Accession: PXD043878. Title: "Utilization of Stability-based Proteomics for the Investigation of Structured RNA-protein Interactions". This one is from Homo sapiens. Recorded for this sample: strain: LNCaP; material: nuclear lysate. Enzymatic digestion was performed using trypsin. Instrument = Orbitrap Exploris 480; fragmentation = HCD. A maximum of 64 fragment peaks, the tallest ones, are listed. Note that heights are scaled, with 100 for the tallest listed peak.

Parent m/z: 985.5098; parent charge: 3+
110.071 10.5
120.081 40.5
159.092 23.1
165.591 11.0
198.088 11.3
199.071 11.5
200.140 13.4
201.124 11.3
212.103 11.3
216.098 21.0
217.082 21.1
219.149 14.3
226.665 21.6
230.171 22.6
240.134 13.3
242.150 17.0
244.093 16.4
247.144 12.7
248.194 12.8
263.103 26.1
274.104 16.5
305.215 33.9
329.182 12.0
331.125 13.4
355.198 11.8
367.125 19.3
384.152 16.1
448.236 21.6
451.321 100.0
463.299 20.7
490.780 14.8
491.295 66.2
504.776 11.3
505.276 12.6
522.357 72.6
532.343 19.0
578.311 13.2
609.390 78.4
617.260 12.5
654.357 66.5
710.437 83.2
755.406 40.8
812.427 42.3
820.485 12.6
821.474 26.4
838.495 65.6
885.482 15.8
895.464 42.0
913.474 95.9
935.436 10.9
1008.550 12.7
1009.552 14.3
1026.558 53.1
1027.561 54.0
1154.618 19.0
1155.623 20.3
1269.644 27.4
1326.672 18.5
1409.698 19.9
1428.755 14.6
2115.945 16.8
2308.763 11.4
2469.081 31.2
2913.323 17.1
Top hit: (+304.21)-WYTGTLQDGTVFDTNIQTSAK(+304.21)
Match probability: 99%
Modifications: a TMTpro tag on the N-terminus and a TMTpro tag on K21
Chemical formula: C120[13C]14H206N28[15N]4O42
Theoretical neutral mass: 2953.5318 Da
Intensity explained: 80%
Bonds covered: 15 of 20
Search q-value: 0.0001
Source protein: Peptidyl-prolyl cis-trans isomerase FKBP3 (FKBP3, Q00688)
Residues: 134-154
Observed mass: 2953.508 Da
Order not shown by the fragments: T10-V11, F12-I16
Peak assignments: 120.081 is Imm-F | 159.092 is Imm-W | 198.088 is int(TN-H2O) | 199.071 is int(DT-H2O) | 201.124 is int(TV) | 216.098 is int(TN) | 217.082 is int(DT) | 219.149 is int(VF-CO) | 242.150 is int(LQ) | 244.093 is int(QD) | 247.144 is int(VF) | 263.103 is int(FD) | 274.104 is int(DGT) | 305.215 is tag ion | 329.182 is int(TNI) | 331.125 is int(DTN) | 451.321 is y1 | 463.299 is a1 | 491.295 is b1 | 522.357 is y2 | 609.390 is y3 | 654.357 is b2 | 710.437 is y4 | 755.406 is b3 | 812.427 is b4 | 820.485 is y5-H2O | 821.474 is y5-NH3 | 838.495 is y5 | 885.482 is a5 | 895.464 is b5-H2O | 913.474 is b5 | 1008.550 is b6-H2O | 1009.552 is b6-H2O isotope | 1026.558 is b6 | 1027.561 is b6 isotope | 1154.618 is b7 | 1155.623 is b7 isotope | 1269.644 is b8 | 1326.672 is b9 | 1409.698 is b10-H2O | 1428.755 is y10